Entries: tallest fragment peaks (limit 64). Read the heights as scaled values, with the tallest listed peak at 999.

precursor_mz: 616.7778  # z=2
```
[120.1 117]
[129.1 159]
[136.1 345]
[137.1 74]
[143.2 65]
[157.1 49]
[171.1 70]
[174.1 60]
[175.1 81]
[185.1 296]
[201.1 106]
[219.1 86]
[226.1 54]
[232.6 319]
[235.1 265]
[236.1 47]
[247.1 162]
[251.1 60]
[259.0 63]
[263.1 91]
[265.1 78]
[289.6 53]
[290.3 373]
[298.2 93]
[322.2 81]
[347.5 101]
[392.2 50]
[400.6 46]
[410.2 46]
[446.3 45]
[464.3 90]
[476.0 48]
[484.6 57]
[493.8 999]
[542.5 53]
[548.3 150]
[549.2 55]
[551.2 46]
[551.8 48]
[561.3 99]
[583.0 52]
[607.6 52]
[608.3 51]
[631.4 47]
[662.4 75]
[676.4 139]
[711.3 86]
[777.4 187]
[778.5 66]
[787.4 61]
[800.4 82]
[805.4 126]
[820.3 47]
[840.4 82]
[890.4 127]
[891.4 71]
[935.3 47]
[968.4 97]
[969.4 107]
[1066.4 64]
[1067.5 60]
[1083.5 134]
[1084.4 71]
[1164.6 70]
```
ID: MDYEDDR(+10)LR(+10)
Match confidence: high
Elemental formula: C37[13C]12H77N7[15N]8O19S
Share of listed intensity explained: 46%
Cleavages seen: 6 of 8
From protein: Matrin-3 (MATR3, P43243)
Protein positions: 217-225
Taxon: Homo sapiens
Measured neutral mass: 1231.541 Da
Order not shown by the fragments: M1-D2, E4-D5
Marked peaks:
```
[120.1 117] (n/a)
[129.1 159] (n/a)
[136.1 345] (immonium Y)
[137.1 74] (n/a)
[143.2 65] (n/a)
[157.1 49] (n/a)
[171.1 70] (n/a)
[174.1 60] (n/a)
[175.1 81] (n/a)
[185.1 296] (y1)
[201.1 106] (n/a)
[219.1 86] (a2)
[226.1 54] (n/a)
[232.6 319] (n/a)
[235.1 265] (n/a)
[236.1 47] (n/a)
[247.1 162] (b2)
[251.1 60] (n/a)
[259.0 63] (n/a)
[263.1 91] (n/a)
[265.1 78] (n/a)
[289.6 53] (n/a)
[290.3 373] (y4^2)
[298.2 93] (y2)
[322.2 81] (n/a)
[347.5 101] (n/a)
[392.2 50] (b3-H2O)
[400.6 46] (n/a)
[410.2 46] (b3)
[446.3 45] (y3-H2O)
[464.3 90] (y3)
[476.0 48] (n/a)
[484.6 57] (n/a)
[493.8 999] (y7^2)
[542.5 53] (n/a)
[548.3 150] (n/a)
[549.2 55] (n/a)
[551.2 46] (n/a)
[551.8 48] (n/a)
[561.3 99] (y4-H2O)
[583.0 52] (n/a)
[607.6 52] (n/a)
[608.3 51] (n/a)
[631.4 47] (n/a)
[662.4 75] (n/a)
[676.4 139] (y5-H2O)
[711.3 86] (n/a)
[777.4 187] (n/a)
[778.5 66] (n/a)
[787.4 61] (n/a)
[800.4 82] (n/a)
[805.4 126] (y6-H2O)
[820.3 47] (n/a)
[840.4 82] (n/a)
[890.4 127] (n/a)
[891.4 71] (n/a)
[935.3 47] (b7)
[968.4 97] (y7-H2O)
[969.4 107] (y7-NH3)
[1066.4 64] (n/a)
[1067.5 60] (n/a)
[1083.5 134] (y8-H2O)
[1084.4 71] (n/a)
[1164.6 70] (n/a)
```

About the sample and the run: The sample was taken from Homo sapiens. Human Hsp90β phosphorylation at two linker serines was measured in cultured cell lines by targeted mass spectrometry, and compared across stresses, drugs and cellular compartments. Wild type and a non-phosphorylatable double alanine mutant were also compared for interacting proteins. The measurements were made on Orbitrap Fusion. Fragment tolerance: 0.5 m/z.